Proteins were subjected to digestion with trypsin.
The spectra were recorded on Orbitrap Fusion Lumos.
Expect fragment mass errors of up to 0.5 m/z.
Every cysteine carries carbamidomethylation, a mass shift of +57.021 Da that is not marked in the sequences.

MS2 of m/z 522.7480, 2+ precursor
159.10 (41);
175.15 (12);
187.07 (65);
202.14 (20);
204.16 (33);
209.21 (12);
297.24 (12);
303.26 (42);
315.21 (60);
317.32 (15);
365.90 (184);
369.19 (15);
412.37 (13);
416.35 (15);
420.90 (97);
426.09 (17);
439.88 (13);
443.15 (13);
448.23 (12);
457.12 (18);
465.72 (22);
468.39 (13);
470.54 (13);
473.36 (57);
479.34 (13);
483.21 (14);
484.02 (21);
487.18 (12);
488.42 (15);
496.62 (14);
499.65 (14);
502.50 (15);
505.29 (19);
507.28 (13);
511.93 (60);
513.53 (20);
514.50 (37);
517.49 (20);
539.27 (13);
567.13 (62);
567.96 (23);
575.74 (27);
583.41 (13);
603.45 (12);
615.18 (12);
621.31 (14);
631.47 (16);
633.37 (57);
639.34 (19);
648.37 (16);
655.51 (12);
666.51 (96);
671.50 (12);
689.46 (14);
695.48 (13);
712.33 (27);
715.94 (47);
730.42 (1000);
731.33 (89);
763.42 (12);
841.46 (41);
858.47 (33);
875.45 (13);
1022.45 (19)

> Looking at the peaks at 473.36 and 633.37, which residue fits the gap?
The residue mass of cysteine (C) with carbamidomethylation is 160.03, which matches the gap of 160.01.

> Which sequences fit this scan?
DAQPCGLGAR
Reliability: near certain

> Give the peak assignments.
303.26 → y(3) +GAR
473.36 → y(5) +GL
633.37 → y(6) +C
730.42 → y(7) +P
365.90 → y(7)++
858.47 → y(8) +Q
187.07 → b(2) +DA
315.21 → b(3) +Q
712.33 → y(7)-H2O
841.46 → y(8)-NH3
420.90 → y(8)-H2O++
159.10 → a(2)
731.33 → y(7) iso1

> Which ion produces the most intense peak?
That peak, m/z 730.42, is y(7): the last 7 residues (PCGLGAR), charge 1+.

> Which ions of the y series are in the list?
y3, y5, y6, y7 and y8.

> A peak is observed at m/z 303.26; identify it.
The ion observed at m/z 303.26 is y(3). It represents the last 3 residues (GAR), charge 1+.